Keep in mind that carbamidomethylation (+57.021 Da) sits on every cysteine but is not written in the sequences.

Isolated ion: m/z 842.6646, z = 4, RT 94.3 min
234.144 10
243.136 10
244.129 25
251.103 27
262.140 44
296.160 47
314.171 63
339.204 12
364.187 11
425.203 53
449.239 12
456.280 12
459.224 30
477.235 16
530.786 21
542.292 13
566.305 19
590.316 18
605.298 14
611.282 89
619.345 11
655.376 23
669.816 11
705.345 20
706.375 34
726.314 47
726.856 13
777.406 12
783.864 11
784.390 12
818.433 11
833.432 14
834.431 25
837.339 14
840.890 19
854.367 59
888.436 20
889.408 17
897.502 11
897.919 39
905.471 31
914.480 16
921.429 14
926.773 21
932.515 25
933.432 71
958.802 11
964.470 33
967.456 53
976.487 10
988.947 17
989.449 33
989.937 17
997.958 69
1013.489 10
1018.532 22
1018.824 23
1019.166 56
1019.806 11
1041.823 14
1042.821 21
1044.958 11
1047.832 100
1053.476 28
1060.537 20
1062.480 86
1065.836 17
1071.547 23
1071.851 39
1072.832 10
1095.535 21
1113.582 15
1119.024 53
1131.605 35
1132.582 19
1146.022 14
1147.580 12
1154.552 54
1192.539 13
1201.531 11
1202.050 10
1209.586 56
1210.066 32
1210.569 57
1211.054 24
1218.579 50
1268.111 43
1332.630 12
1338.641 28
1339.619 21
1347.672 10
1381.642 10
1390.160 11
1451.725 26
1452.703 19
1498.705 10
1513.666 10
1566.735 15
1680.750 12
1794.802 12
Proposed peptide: (+42.01)-LASYLDKVQALEEANNDLENKIQDWYDK
Estimated confidence: 80%
Other candidates: something unlisted, 20%
Peak labels:
y2 262.14
y3 425.20
y4 611.28
y5 726.31
y6 854.37
y7 967.46
y8 1095.54
y9 1209.59
y9²⁺ 605.30
y10 1338.64
y10²⁺ 669.82
y11 1451.73
y12 1566.74
y12²⁺ 783.86
y13²⁺ 840.89
y14 1794.80
y14²⁺ 897.92
y15²⁺ 933.43
y16²⁺ 997.96
y17²⁺ 1062.48
y18²⁺ 1119.02
y19²⁺ 1154.55
y20²⁺ 1218.58
y21²⁺ 1268.11
y22³⁺ 888.44
y23³⁺ 926.77
y24³⁺ 964.47
y25³⁺ 1018.82
y26³⁺ 1047.83
b3 314.17
b4 477.24
b5 590.32
b6 705.35
b7 833.43
b8 932.52
b9²⁺ 530.79
b10 1131.61
b10²⁺ 566.31
y2-H2O 244.13
y6-NH3 837.34
y14-NH3²⁺ 889.41
y16-H2O²⁺ 988.95
y16-NH3²⁺ 989.45
y17-H2O²⁺ 1053.48
y19-NH3²⁺ 1146.02
y20-NH3²⁺ 1210.07
b3-H2O 296.16
b4-H2O 459.22
b8-H2O 914.48
b10-H2O 1113.58
a4 449.24
LE internal 243.14
SY internal 251.10
SYL internal 364.19
LDKV internal 456.28
y25³⁺ 13C 1019.17
y20-NH3²⁺ 13C 1210.57

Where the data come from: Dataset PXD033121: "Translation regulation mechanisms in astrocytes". The sample derives from Mus musculus. Proteins were proteolysed with trypsin. Fragmentation: HCD; instrument: Q Exactive HF.